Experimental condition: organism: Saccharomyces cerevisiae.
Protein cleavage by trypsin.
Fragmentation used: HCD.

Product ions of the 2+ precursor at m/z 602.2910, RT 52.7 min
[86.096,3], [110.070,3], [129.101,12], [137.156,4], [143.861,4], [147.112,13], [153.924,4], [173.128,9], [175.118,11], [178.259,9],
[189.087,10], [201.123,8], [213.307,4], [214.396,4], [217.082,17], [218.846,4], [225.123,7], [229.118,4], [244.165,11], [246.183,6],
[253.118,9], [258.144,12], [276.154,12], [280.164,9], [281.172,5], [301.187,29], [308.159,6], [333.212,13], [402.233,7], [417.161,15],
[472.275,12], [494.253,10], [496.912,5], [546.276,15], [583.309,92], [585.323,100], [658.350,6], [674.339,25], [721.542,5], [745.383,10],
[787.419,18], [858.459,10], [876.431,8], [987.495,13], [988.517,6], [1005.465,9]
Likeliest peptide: SEEAIQAYHR (prob. 0.99)
Mods: none
Mass error: -0.5 ppm
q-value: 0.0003
Identified fragments: 86.096 = Imm-L/I | 110.070 = Imm-H | 175.118 = y1 | 189.087 = a2 | 217.082 = b2 | 417.161 = b4 | 494.253 = y8(2+) | 546.276 = y4 | 674.339 = y5 | 787.419 = y6 | 858.459 = y7 | 987.495 = y8